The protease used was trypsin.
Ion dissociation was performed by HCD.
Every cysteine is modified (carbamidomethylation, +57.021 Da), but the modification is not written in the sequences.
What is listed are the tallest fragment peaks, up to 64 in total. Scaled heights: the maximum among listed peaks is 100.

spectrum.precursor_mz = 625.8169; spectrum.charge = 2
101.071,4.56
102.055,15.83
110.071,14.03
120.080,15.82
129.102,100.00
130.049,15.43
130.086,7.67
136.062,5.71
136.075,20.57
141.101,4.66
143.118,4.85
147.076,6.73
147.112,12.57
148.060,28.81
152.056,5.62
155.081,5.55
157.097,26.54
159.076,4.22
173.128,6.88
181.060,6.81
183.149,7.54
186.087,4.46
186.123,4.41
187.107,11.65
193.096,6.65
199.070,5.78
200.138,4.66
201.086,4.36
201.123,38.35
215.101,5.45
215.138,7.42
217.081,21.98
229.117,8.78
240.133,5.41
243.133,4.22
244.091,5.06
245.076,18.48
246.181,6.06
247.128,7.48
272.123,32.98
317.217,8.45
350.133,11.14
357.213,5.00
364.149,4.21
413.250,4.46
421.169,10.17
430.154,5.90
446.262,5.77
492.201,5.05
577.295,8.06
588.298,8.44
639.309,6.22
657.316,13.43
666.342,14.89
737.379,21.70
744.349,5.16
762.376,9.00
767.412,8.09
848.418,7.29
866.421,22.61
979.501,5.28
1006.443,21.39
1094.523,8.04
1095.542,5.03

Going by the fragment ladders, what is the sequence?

The precursor at m/z 625.8169 with charge 2+ has a neutral mass of 1249.619 Da.

We read the y series from the C-terminus, starting from water plus a proton (19.018):
y1 147.112: +128.094 = K
y2 246.181: +99.069 = V
y3 317.217: +71.036 = A
y4 446.262: +129.045 = E
y6 666.342: +220.080 = a mass that would fit G + Y
y7 737.379: +71.037 = A
y8 866.421: +129.042 = E
y9 979.501: +113.080 = L/I
y10 1094.523: +115.022 = D
Delta (MH+ - last y): 156.10 = a mass that would fit R, or G + V

Take a proton (1.007) as the start and read the b series from the N-terminus:
b 157.097: +156.090 = a mass that would fit R, or G + V
b 272.123: +115.026 = D

Sequence with mass gaps: <gap 156.090>DLEA<gap 220.080>EAVK. L is written for L/I.

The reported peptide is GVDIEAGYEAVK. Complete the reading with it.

GV accounts for the 156.090 gap (calc. 156.090).
GY accounts for the 220.080 gap (calc. 220.085).
Total: 1249.619 Da calculated, 1249.619 Da from the precursor.

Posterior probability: 0.99
Fragment ions: 147.112 (y1), 246.181 (y2), 317.217 (y3), 446.262 (y4), 666.342 (y6), 737.379 (y7), 866.421 (y8), 979.501 (y9), 1094.523 (y10), 157.097 (b2), 272.123 (b3), 130.086 (y1-NH3), 848.418 (y8-H2O), 588.298 (y11-H2O²⁺), 129.102 (a2), 187.107 (internal VD-CO), 201.086 (internal EA), 201.123 (internal DI-CO), 215.101 (internal VD), 215.138 (internal IE-CO), 229.117 (internal DI), 243.133 (internal IE), 350.133 (internal GYE), 364.149 (internal YEA), 421.169 (internal EAGY), 102.055 (imm E), 136.075 (imm Y)